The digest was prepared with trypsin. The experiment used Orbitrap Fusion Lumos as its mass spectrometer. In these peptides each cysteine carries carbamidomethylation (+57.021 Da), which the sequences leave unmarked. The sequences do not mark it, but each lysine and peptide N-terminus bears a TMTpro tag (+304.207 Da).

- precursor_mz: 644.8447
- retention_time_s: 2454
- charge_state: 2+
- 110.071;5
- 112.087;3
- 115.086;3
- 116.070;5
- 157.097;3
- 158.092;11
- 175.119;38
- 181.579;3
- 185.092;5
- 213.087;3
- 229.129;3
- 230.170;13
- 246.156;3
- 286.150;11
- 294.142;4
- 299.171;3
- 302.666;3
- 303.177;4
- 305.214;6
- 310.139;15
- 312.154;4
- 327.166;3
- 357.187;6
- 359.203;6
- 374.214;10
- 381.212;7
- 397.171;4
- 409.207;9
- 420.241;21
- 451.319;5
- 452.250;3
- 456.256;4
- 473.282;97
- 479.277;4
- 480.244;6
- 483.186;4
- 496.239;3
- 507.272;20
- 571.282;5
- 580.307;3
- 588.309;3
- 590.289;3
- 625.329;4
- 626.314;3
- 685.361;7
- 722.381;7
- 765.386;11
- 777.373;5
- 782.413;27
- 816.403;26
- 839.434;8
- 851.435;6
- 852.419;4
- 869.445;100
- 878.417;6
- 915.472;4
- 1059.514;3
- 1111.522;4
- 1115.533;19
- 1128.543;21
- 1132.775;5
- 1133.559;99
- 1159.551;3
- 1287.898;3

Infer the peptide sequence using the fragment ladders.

Neutral mass 1287.675 Da (precursor m/z 644.8447, 2+).

y series, read from the C-terminus, beginning at water plus a proton (19.018):
y1 175.119: +156.101 = R
y2 246.156: +71.037 = A
y3 303.177: +57.021 = G
y4 374.214: +71.037 = A
y5 473.282: +99.068 = V
y6 588.309: +115.027 = D
y7 685.361: +97.052 = P
y8 782.413: +97.052 = P
y9 869.445: +87.032 = S
Step from the final y ion to the whole peptide (MH+): 419.24 = D with the terminal +304.21

We read the b series from the N-terminus, starting from a proton (1.007):
b1 420.241: +419.234 = D with the terminal +304.21
b2 507.272: +87.031 = S
b? 816.403: +309.131 = a gap of unknown composition
b? 915.472: +99.069 = V

The assignment is DSPPDVAGAR, and calculation gives its mass as 1287.674 Da.

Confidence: 0.99
Matched peaks: 869.445 y9 | 473.282 y5 | 175.119 y1 | 782.413 y8 | 816.403 b5 | 420.241 b1 | 507.272 b2 | 310.139 internal PPD | 158.092 y1-NH3 | 286.150 y3-NH3 | 765.386 y8-NH3 | 374.214 y4 | 409.207 internal PPDV | 685.361 y7 | 305.214 whole tag | 480.244 internal PPDVA | 357.187 y4-NH3 | 851.435 y9-H2O | 185.092 internal SP | 571.282 y6-NH3 | 397.171 internal SPPD | 852.419 y9-NH3 | 456.256 y5-NH3 | 303.177 y3 | 479.277 a2 | 312.154 internal PDV | 915.472 b6 | 112.087 R-NH3 immonium | 588.309 y6 | 157.097 internal SP-CO | 229.129 y2-NH3 | 213.087 internal PD | 246.156 y2 | 299.171 internal VAGA